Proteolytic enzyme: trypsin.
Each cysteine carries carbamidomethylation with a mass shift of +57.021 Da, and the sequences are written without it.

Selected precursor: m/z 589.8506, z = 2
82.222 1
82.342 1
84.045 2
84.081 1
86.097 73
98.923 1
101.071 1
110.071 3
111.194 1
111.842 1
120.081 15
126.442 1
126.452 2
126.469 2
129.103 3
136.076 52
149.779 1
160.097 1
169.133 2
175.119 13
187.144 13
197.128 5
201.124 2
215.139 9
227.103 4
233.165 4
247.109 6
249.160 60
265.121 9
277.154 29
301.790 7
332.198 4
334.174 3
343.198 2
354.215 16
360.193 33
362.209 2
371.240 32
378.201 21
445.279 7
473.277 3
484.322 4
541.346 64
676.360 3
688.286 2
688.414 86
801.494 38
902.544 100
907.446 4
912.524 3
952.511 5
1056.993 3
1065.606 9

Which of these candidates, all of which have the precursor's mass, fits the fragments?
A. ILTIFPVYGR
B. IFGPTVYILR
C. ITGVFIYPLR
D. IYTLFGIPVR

D
Ion matches (b and y): 3 for A, 2 for B, 3 for C and 10 for D.

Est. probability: 99%
Explained peaks:
y(8): 902.544
y(6): 688.414
imm(L/I): 86.097
y(5): 541.346
a(2): 249.160
imm(Y): 136.076
y(7): 801.494
b(3)-H2O: 360.193
y(3): 371.240
b(2): 277.154
b(3): 378.201
y(3)-NH3: 354.215
imm(F): 120.081
y(1): 175.119
internal TL-CO: 187.144
internal TL: 215.139
y(9): 1065.606
internal PV: 197.128
y(4): 484.322
b(4)-H2O: 473.277
internal TLF: 362.209
internal PV-CO: 169.133